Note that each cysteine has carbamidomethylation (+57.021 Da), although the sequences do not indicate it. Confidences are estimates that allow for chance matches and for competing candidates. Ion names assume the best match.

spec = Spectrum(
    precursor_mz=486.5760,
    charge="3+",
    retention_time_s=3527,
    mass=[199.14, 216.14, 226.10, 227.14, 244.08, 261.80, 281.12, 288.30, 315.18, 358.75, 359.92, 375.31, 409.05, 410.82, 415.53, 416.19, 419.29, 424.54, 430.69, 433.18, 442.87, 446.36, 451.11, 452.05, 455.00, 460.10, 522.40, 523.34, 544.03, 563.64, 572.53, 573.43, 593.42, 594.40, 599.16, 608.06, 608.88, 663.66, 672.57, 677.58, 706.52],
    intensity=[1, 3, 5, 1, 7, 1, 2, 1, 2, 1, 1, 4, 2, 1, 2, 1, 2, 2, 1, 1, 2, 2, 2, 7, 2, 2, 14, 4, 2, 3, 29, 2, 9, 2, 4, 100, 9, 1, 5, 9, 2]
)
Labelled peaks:
a2	216.14
b2-H2O	226.10
b2	244.08
b3	315.18
y3	375.31
y4	522.40
y4 13C	523.34
y9++	544.03
y10++	572.53
y5	593.42
y5 13C	594.40
y11++	608.06
y12++	672.57
y6	706.52
Top hit: NEAGDHQLAFSLR
Conf.: confident
Modified residues: none
Formula: C62H96N20O21
Calculated mass: 1456.7059 Da
Precursor mass error: +0.2 ppm
Share of listed intensity explained: 74%
Backbone bonds with an ion: 8 of 12
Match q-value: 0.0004
Taxon: Mesomycoplasma hyopneumoniae

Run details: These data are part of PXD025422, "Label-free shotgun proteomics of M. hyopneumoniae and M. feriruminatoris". Organisms in this study: Mesomycoplasma hyopneumoniae 232 and Mycoplasma feriruminatoris. Proteins were subjected to digestion with trypsin. Measured on LTQ Orbitrap Velos (CID). Fragment tolerance: 0.5 m/z.